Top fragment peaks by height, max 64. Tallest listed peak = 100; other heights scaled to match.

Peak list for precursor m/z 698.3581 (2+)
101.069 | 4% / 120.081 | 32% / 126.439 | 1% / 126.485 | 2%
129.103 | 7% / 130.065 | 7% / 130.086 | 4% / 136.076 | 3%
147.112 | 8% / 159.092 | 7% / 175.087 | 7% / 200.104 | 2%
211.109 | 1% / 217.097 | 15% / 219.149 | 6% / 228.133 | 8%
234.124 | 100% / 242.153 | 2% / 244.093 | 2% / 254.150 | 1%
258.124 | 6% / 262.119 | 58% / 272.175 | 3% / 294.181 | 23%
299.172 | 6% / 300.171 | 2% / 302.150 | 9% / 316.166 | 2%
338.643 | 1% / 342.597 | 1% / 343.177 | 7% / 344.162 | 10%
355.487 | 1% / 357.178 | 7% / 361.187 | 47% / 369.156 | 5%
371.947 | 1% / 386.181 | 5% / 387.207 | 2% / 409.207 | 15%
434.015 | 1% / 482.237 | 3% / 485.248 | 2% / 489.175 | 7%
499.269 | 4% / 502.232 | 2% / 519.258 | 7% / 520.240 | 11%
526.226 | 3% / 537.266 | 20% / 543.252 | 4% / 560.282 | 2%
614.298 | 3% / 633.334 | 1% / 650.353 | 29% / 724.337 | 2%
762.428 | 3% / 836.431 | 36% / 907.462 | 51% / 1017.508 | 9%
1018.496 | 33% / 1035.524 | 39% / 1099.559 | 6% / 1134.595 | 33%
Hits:
#1 NFVQAWLQDFK, very strong, 99%
Mods: none
Molecular formula: C67H94N16O17
Error: +2.4 ppm
Bonds covered: 9 of 10
Species: Sordaria macrospora
Precursor neutral mass: 1394.702 Da
Fragment annotation: 101.069 imm(Q), 120.081 imm(F), 129.103 y1-H2O, 130.086 y1-NH3, 147.112 y1, 159.092 imm(W), 200.104 internal QA, 228.133 internal VQ, 234.124 a2, 244.093 internal QD, 258.124 internal AW, 262.119 b2, 272.175 internal WL-CO, 294.181 y2, 299.172 internal VQA, 300.171 internal WL, 343.177 b3-H2O, 344.162 b3-NH3, 357.178 internal LQD, 361.187 b3, 386.181 internal QAW, 409.207 y3, 485.248 internal VQAW, 499.269 internal QAWL, 519.258 y4-H2O, 520.240 y4-NH3, 537.266 y4, 543.252 b5-NH3, 560.282 b5, 650.353 y5, 836.431 y6, 907.462 y7, 1017.508 y8-H2O, 1018.496 y8-NH3, 1035.524 y8, 1134.595 y9

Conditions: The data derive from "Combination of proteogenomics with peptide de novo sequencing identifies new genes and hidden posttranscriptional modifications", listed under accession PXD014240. The analysed material came from Sordaria macrospora. Experimental condition: strain: R19027 (wild type); genotype: wild type; genome: PRJNA391581; material: mycelium; time: 7 days; medium: BMM liquid medium; method: trypsin digestion, pH 8. The proteins were cleaved with trypsin.